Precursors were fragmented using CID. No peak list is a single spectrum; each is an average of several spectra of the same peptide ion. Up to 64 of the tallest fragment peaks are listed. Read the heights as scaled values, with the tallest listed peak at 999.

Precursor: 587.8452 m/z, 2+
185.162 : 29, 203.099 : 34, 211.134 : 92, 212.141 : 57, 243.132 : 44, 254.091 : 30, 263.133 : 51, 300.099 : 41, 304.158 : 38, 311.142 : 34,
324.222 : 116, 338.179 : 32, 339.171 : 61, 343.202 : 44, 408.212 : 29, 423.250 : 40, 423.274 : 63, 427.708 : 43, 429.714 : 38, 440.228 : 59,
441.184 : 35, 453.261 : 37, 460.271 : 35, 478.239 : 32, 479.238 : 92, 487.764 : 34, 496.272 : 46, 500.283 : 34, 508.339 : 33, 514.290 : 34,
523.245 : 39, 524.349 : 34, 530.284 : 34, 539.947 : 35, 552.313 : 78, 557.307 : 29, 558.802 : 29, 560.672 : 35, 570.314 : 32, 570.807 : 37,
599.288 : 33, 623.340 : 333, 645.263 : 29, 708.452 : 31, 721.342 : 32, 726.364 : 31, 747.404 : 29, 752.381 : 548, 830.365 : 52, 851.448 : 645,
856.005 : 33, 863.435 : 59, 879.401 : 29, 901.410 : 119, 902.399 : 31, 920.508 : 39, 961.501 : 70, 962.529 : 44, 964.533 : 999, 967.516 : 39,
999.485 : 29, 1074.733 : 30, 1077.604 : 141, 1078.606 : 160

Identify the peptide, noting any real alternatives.
PILVEALTYR (99%)

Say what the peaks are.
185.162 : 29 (?), 203.099 : 34 (?), 211.134 : 92 (?), 212.141 : 57 (?), 243.132 : 44 (?), 254.091 : 30 (?), 263.133 : 51 (?), 300.099 : 41 (?), 304.158 : 38 (?), 311.142 : 34 (?),
324.222 : 116 (b3), 338.179 : 32 (y2), 339.171 : 61 (?), 343.202 : 44 (?), 408.212 : 29 (?), 423.250 : 40 (?), 423.274 : 63 (?), 427.708 : 43 (?), 429.714 : 38 (?), 440.228 : 59 (?),
441.184 : 35 (?), 453.261 : 37 (?), 460.271 : 35 (?), 478.239 : 32 (?), 479.238 : 92 (?), 487.764 : 34 (?), 496.272 : 46 (?), 500.283 : 34 (?), 508.339 : 33 (?), 514.290 : 34 (?),
523.245 : 39 (?), 524.349 : 34 (?), 530.284 : 34 (?), 539.947 : 35 (?), 552.313 : 78 (?), 557.307 : 29 (?), 558.802 : 29 (?), 560.672 : 35 (?), 570.314 : 32 (?), 570.807 : 37 (?),
599.288 : 33 (?), 623.340 : 333 (y5), 645.263 : 29 (?), 708.452 : 31 (?), 721.342 : 32 (?), 726.364 : 31 (?), 747.404 : 29 (?), 752.381 : 548 (y6), 830.365 : 52 (?), 851.448 : 645 (y7),
856.005 : 33 (?), 863.435 : 59 (?), 879.401 : 29 (?), 901.410 : 119 (?), 902.399 : 31 (?), 920.508 : 39 (?), 961.501 : 70 (?), 962.529 : 44 (?), 964.533 : 999 (y8), 967.516 : 39 (?),
999.485 : 29 (?), 1074.733 : 30 (?), 1077.604 : 141 (y9), 1078.606 : 160 (y9 13C)

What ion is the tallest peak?
Assignment for m/z 964.533: y8, i.e. the last 8 residues (LVEALTYR), charge 1+.

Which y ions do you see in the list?
y2, y5, y6, y7, y8 and y9.

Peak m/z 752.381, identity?
The m/z 752.381 peak is y6, meaning the last 6 residues (EALTYR), charge 1+.